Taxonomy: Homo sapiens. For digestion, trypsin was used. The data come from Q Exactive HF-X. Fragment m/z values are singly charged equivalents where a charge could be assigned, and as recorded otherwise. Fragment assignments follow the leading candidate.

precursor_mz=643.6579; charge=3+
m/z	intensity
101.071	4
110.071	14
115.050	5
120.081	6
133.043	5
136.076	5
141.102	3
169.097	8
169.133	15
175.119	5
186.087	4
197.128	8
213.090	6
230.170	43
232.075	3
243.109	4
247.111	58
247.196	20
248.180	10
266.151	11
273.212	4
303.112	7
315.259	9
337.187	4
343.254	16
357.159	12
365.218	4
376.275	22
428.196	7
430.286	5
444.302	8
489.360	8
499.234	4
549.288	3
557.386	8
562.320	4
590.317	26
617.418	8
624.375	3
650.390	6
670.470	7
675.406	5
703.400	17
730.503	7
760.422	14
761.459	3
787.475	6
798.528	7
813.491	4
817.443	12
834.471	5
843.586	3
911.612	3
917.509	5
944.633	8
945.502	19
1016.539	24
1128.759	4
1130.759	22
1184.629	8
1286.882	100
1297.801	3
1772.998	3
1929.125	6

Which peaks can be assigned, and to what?
247.111: y2 +PM; 343.254: b1 +(tmt)-L; 430.286: b2 +S; 590.317: b3 +C(cam); 703.400: b4 +I; 760.422: b5 +G; 817.443: b6 +G; 945.502: b7 +Q; 1016.539: b8 +A; 1184.629: b10 +PA; 315.259: a1; 562.320: a3; 675.406: a4; 917.509: a7; 243.109: GGQ internal; 266.151: PAP internal; 303.112: C(cam)AA internal; 337.187: APAP internal; 357.159: PVC(cam) internal; 365.218: PAPV internal; 428.196: APVC(cam) internal; 499.234: PVC(cam)AA internal; 101.071: Imm-Q; 133.043: Imm-C(cam); 230.170: cleaved tag

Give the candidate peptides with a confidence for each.
(tmt)-LSC(cam)IGGQAPAPVC(cam)AAPM, very strong